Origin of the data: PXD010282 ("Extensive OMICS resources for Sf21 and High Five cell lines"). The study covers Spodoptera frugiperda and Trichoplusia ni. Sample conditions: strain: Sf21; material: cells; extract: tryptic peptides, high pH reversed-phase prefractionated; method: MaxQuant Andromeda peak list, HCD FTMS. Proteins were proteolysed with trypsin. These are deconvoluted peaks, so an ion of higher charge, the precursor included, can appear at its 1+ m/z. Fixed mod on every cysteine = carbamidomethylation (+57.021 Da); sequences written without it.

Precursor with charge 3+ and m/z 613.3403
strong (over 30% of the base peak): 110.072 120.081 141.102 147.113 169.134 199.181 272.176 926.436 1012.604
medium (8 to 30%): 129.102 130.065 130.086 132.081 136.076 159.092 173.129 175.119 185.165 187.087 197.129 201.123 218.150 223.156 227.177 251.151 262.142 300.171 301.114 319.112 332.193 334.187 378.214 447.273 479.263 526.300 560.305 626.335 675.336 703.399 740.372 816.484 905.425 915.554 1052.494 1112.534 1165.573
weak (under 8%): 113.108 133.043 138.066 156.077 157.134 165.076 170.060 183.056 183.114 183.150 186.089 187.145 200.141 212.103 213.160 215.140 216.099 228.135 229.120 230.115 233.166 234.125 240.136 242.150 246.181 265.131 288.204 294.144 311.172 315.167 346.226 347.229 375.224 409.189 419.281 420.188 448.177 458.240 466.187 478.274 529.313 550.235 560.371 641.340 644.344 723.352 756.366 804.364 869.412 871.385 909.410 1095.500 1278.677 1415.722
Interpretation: LIPVHILFTEDGQLDK
ID confidence: very high
Formula: C85H136N20O25; Precursor mass error: +0.3 ppm; Matched intensity: 33%; Backbone bonds with an ion: 12 of 15; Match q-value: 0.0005; Precursor neutral mass: 1836.999 Da; Specificity: one end was not made by the enzyme
Ions assigned:
- y1, 147.113
- y2, 262.142
- y3, 375.224
- y5, 560.305
- y6, 675.336
- y7, 804.364
- y8, 905.425
- y9, 1052.494
- y10, 1165.573
- y11, 1278.677
- y12, 1415.722
- b2, 227.177
- y1-H2O, 129.102
- y1-NH3, 130.086
- a2, 199.181
- internal DGQ, 301.114
- internal PVH, 334.187
- internal IPVH, 447.273
- imm H, 110.072
- imm F, 120.081